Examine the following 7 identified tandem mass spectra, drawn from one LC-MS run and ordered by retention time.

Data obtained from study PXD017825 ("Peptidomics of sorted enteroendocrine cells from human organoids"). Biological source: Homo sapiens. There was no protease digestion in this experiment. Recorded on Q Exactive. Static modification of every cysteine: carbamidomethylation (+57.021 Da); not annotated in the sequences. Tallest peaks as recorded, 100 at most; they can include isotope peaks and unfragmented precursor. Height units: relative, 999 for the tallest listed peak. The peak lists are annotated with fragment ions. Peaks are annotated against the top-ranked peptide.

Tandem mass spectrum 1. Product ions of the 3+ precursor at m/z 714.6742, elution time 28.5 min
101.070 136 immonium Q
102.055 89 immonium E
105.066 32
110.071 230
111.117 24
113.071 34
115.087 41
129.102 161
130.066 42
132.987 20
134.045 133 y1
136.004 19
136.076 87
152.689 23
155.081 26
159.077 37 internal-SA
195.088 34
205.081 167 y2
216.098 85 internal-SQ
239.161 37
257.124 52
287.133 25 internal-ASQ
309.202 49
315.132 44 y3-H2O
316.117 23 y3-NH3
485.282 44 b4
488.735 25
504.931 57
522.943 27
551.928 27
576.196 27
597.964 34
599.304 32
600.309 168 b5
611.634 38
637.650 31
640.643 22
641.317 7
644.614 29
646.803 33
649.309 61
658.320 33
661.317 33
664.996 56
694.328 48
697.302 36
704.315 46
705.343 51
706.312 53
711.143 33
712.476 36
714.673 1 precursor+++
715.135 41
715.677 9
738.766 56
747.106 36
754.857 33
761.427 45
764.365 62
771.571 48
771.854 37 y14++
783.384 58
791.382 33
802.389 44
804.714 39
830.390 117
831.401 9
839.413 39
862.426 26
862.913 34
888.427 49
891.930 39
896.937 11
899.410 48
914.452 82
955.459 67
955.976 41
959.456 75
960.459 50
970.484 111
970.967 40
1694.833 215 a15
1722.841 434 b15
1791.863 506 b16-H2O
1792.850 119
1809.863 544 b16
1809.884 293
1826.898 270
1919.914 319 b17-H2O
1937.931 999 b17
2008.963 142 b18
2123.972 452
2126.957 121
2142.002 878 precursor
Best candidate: RSLQDTEEKSRSFSASQAD [0.90]
PTMs: none; Precursor mass error: +1.1 ppm; Bond coverage: 6 of 18; Taxon: Homo sapiens

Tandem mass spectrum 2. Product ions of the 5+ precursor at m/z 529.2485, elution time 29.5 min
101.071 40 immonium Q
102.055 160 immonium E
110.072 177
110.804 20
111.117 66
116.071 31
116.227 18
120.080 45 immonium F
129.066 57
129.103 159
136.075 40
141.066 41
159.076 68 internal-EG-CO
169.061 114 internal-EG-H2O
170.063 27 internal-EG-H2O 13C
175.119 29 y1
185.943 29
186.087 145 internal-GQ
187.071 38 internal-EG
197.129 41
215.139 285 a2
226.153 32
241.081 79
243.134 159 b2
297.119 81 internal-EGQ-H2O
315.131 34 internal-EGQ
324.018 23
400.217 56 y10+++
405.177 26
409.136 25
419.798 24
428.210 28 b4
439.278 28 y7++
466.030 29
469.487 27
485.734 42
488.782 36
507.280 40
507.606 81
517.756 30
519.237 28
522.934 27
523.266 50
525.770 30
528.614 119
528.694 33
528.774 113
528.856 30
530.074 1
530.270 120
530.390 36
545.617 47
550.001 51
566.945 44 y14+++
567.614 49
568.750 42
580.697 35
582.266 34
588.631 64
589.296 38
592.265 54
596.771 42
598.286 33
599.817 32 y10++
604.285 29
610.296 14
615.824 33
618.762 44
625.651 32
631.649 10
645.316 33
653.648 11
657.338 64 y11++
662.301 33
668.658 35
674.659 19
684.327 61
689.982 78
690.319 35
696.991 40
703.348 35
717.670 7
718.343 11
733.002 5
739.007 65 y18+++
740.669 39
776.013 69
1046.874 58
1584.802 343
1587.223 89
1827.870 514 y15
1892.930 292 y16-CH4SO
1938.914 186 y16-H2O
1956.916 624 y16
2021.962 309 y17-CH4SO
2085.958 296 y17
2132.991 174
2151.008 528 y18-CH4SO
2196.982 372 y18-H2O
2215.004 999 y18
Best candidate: LEGQEEEEDNRDSSM[+15.9949]KLSFRAR [0.90]
PTMs: oxidation on M15; Precursor mass error: +0.9 ppm; Bond coverage: 10 of 21; Taxon: Homo sapiens

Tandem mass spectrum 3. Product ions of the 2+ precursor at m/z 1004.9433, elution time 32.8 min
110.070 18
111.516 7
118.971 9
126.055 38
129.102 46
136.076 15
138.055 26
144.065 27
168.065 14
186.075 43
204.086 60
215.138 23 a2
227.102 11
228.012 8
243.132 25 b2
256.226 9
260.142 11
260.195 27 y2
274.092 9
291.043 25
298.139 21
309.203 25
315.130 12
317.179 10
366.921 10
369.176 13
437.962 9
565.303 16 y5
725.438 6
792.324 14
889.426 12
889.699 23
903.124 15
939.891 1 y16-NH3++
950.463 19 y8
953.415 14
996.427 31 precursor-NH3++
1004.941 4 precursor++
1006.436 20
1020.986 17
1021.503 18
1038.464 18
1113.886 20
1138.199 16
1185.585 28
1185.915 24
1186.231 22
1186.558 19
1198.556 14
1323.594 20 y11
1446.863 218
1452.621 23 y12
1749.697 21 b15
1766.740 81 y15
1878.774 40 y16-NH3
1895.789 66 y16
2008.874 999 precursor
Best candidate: LEGQEEEEDNRDSSMKL [0.90]
PTMs: none; Precursor mass error: +1.5 ppm; Bond coverage: 7 of 16; Taxon: Homo sapiens

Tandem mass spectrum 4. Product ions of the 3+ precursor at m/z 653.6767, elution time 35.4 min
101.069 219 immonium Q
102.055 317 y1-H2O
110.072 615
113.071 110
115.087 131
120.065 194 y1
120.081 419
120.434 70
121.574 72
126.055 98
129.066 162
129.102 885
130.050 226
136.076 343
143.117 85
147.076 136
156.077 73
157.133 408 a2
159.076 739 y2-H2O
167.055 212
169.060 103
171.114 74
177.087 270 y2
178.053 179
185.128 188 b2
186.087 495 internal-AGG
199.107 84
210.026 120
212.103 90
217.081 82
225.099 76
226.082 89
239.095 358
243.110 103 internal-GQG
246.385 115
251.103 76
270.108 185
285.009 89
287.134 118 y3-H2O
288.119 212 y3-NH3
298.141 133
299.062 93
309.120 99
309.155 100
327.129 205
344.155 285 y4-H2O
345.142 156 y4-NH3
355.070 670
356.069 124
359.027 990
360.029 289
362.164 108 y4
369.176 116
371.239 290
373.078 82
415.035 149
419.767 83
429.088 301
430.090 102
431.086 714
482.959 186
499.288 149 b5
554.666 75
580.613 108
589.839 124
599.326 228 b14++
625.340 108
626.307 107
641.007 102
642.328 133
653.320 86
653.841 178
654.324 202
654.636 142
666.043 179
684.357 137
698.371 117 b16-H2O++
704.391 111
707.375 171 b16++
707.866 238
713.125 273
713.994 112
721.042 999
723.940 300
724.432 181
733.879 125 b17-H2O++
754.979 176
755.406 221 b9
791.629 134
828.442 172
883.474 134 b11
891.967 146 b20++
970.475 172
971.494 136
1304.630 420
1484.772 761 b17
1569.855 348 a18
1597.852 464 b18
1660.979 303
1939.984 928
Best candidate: AIGKEAGGAAGSKVSEALGQGT [0.99]
PTMs: none; Precursor mass error: +0.7 ppm; Bond coverage: 10 of 21; Taxon: Homo sapiens

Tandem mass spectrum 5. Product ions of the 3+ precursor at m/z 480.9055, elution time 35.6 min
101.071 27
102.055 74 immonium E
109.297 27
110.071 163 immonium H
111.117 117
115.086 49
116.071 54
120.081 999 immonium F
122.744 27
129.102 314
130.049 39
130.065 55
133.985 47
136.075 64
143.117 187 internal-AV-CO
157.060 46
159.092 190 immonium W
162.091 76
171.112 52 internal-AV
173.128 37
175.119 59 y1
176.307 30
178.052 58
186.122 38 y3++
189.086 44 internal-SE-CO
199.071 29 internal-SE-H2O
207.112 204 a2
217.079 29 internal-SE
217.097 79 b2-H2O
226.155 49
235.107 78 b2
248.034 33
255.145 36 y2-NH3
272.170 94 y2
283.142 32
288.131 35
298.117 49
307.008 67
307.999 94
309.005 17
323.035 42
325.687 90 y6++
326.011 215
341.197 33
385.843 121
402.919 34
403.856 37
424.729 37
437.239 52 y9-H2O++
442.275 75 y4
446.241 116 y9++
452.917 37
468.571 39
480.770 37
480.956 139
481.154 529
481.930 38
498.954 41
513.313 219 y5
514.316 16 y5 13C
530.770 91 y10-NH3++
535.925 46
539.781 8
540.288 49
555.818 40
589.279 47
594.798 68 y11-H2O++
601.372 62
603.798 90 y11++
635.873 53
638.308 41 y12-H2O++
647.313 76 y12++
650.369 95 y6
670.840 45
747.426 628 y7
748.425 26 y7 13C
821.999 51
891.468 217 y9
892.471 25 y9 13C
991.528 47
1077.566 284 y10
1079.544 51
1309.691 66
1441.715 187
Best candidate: FSEWGSPHAAVPR [0.99]
PTMs: none; Precursor mass error: +0.1 ppm; Bond coverage: 11 of 12; Taxon: Homo sapiens

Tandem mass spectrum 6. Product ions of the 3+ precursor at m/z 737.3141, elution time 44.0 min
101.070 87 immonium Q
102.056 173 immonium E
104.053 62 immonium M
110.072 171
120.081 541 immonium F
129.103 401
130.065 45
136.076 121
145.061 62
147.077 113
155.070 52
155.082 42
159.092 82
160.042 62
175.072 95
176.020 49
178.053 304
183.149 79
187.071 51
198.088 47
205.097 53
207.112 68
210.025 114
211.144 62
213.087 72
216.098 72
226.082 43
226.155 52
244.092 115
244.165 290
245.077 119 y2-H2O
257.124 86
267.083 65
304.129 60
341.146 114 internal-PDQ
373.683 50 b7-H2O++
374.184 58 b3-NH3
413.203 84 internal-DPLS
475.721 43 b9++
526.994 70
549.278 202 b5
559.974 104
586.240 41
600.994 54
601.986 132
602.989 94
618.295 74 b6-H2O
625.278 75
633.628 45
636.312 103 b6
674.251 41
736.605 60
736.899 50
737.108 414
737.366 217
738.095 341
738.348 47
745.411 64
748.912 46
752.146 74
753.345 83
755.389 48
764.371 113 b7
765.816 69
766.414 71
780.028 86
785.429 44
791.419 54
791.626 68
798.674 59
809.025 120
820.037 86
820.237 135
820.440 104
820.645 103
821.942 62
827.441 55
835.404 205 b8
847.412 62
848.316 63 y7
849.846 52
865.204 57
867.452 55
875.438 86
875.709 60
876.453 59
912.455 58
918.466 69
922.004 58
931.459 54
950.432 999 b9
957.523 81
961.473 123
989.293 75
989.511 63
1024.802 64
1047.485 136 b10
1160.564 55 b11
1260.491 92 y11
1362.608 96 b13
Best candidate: RSFSASQADPLSDPDQMNED [0.99]
PTMs: none; Precursor mass error: -1.1 ppm; Bond coverage: 8 of 19; Taxon: Homo sapiens

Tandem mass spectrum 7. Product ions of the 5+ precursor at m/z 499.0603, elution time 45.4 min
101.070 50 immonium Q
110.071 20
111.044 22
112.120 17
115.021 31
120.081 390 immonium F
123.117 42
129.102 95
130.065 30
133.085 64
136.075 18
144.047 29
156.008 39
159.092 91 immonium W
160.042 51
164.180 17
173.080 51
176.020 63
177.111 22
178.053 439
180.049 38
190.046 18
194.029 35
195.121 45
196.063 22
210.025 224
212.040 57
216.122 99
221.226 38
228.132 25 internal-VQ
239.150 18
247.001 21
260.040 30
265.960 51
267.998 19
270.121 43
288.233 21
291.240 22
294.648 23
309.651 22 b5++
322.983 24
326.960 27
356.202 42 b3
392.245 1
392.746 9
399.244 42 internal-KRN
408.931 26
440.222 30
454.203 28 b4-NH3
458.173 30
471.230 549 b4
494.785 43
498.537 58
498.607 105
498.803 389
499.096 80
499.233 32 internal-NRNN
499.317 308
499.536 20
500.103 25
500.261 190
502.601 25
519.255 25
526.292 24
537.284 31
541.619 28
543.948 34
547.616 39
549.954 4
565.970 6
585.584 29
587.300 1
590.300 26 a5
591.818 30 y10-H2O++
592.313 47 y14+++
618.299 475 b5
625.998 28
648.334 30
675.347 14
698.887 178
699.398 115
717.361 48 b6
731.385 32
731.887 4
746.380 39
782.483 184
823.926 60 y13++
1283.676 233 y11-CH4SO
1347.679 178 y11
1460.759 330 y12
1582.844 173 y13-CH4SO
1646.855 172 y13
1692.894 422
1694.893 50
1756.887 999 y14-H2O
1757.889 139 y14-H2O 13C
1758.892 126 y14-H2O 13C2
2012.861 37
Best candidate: RAQDFVQWLM[+15.9949]NTKRNRNNIA [0.90]
PTMs: oxidation on M10; Precursor mass error: -0.5 ppm; Bond coverage: 7 of 19; Taxon: Homo sapiens